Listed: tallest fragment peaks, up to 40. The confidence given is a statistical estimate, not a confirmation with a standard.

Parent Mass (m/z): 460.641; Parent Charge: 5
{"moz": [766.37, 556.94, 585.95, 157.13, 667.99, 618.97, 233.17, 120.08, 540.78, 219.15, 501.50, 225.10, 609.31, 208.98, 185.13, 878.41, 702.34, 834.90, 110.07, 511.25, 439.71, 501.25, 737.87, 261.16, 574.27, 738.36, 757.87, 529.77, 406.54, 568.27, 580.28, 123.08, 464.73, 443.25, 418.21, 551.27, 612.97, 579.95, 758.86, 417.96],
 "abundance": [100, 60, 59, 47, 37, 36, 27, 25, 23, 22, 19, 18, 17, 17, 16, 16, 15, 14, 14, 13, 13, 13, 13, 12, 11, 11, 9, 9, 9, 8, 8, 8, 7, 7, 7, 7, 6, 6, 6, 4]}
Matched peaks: y(9)++ 540.78 | y(10)++ 609.31 | y(10)+++ 406.54 | y(12)++ 702.34 | y(13)++ 737.87 | y(14)++ 766.37 | y(14)+++ 511.25 | y(15)++ 834.90 | y(15)+++ 556.94 | y(16)++ 878.41 | y(16)+++ 585.95 | y(17)+++ 618.97 | y(18)+++ 667.99 | b(2) 185.13 | a(2) 157.13 | internal SH 225.10 | internal IF-CO 233.17 | internal IF 261.16 | imm(H) 110.07 | imm(F) 120.08
Putative peptide: ALIFVSHGAGEHSGRYEELAR [99%]
Modified residues: none
Monoisotopic mass: 2298.1505 Da
Backbone bonds with an ion: 10 of 20
Protein match: Monoglyceride lipase (MGLL, Q99685)
Residues: 43-63
Neutral mass: 2298.169 Da
Stretches of unproven order: A1-L2, G10-E11, S13-R21

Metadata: organism=Homo sapiens. Proteolysis: trypsin. Fragmentation was carried out by HCD.